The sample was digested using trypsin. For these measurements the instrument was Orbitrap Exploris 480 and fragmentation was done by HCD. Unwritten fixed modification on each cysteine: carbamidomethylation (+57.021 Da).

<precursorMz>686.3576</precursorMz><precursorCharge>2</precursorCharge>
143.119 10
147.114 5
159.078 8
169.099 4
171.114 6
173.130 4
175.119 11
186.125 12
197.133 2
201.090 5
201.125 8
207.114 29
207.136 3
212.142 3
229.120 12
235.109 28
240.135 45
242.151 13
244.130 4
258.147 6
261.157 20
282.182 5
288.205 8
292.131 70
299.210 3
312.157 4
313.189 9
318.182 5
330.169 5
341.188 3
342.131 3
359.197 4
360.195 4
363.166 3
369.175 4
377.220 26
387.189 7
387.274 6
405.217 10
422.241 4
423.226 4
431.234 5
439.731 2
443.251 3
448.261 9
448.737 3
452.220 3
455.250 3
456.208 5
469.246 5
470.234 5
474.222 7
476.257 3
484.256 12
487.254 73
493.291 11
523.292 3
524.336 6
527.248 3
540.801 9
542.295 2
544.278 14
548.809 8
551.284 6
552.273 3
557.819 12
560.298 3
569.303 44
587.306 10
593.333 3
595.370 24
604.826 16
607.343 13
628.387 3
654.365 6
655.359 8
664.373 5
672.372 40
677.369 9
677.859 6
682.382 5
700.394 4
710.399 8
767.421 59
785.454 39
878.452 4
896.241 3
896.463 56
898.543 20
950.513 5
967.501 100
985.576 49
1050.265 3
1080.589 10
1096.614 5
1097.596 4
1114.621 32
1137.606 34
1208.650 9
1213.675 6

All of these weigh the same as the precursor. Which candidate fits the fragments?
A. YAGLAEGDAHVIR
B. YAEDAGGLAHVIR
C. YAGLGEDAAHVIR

A, i.e. YAGLAEGDAHVIR. Counting the matched b and y ions gives 21 for A, 10 for B and 16 for C.

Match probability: 0.99
Peaks accounted for: y9 967.501 | b3 292.131 | y7 767.421 | y8 896.463 | y11(2+) 569.303 | y11 1137.606 | a2 207.114 | b2 235.109 | a4 377.220 | y5 595.370 | y12(2+) 604.826 | int(AGL) 242.151 | y9(2+) 484.256 | y1 175.119 | y10 1080.589 | b4 405.217 | int(GL-CO) 143.119 | int(AGLA) 313.189 | y12 1208.650 | a5 448.261 | y10(2+) 540.801 | y6 710.399 | y2 288.205 | y3 387.274 | y4 524.336 | int(GL) 171.114 | int(AE) 201.090 | y8-H2O 878.452 | b5 476.257 | y8(2+) 448.737 | y11-H2O(2+) 560.298 | y8-H2O(2+) 439.731